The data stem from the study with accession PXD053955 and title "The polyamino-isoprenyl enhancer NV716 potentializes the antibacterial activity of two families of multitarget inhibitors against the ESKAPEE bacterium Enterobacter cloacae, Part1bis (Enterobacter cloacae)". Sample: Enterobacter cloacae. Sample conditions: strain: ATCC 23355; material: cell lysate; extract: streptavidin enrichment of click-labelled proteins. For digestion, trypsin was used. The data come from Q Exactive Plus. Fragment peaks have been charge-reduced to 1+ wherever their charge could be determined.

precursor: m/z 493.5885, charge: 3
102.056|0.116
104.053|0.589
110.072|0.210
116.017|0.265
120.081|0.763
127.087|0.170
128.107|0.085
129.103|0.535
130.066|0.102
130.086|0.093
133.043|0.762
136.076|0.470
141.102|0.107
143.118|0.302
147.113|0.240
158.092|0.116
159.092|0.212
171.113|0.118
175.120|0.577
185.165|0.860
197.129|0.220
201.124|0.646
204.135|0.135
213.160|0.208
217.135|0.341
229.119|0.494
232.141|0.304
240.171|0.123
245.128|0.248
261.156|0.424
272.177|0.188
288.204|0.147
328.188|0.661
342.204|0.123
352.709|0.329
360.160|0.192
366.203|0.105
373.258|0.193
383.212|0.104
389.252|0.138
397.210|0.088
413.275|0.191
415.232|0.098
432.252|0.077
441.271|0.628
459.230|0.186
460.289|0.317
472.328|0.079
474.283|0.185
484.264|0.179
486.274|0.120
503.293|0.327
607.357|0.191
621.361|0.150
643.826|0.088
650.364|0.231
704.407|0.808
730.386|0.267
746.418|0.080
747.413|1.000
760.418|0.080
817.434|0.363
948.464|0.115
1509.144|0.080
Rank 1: unknown